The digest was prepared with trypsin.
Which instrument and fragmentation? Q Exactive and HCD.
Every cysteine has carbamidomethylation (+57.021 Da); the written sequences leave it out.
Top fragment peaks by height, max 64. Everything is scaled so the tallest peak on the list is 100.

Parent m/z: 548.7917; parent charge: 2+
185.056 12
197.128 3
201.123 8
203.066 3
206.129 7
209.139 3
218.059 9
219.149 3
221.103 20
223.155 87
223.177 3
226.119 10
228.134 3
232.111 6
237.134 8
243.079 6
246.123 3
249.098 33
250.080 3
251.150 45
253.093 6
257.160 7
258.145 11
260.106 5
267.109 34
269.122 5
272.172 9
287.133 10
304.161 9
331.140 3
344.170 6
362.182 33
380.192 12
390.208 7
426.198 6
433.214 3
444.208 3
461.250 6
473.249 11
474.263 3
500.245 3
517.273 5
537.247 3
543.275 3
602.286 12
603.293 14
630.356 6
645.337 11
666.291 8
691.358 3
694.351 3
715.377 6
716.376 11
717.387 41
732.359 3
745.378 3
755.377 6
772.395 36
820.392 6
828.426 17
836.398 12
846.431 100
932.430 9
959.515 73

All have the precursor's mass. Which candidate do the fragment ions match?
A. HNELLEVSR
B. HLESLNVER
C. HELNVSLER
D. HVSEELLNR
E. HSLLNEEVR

B, peptide HLESLNVER. The counts of b and y ions that match are 2 for A, 9 for B, 5 for C, 2 for D and 2 for E.

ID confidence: secure
Assignments: 201.123 -> int. SL; 223.155 -> a2; 228.134 -> int. LN; 251.150 -> b2; 287.133 -> y2-NH3; 304.161 -> y2; 362.182 -> b3-H2O; 380.192 -> b3; 444.208 -> int. ESLN; 500.245 -> y4-NH3; 517.273 -> y4; 630.356 -> y5; 694.351 -> b6; 717.387 -> y6; 828.426 -> y7-H2O; 846.431 -> y7; 959.515 -> y8